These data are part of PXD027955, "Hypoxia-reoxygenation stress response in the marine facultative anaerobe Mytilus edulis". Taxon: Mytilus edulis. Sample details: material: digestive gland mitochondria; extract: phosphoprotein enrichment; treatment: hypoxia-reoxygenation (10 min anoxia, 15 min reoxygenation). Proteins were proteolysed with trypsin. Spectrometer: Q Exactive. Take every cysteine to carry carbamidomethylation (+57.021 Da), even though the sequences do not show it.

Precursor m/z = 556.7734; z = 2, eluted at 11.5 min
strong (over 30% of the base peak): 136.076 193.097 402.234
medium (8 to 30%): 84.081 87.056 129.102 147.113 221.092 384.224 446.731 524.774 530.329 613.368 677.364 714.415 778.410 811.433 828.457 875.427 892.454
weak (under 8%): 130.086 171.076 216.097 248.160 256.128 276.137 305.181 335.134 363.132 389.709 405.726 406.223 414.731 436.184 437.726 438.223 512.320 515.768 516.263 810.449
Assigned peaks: {"y1 +K": 147.113, "y2 +T": 248.160, "y3 +G": 305.181, "y4 +P": 402.234, "y5 +K": 530.329, "y6 +M(+15.99)": 677.364, "y7 +T": 778.410, "y7(2+)": 389.709, "y8 +N": 892.454, "y8(2+)": 446.731, "b2 +GY": 221.092, "b3 +N": 335.134, "b4 +T": 436.184, "y1-H2O": 129.102, "y1-NH3": 130.086, "y4-H2O": 384.224, "y5-H2O": 512.320, "y6-CH4SO": 613.368, "y7-CH4SO": 714.415, "y8-CH4SO": 828.457, "y8-NH3": 875.427, "y8-CH4SO(2+)": 414.731, "y8-H2O(2+)": 437.726, "a2": 193.097, "prec-CH4SO(2+)": 524.774, "NT internal": 216.097, "PGT internal": 256.128, "M(+15.99)K internal": 276.137, "NTM(+15.99) internal": 363.132, "immonium K-NH3": 84.081, "immonium N": 87.056, "immonium Y": 136.076}
Call: GYNTM(+15.99)KPGTK, 99%
Modified residues: oxidation on M5; Molecular formula: C47H77N13O16S; Intensity explained: 92%; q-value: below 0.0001; Residues whose order the peaks leave open: G1-Y2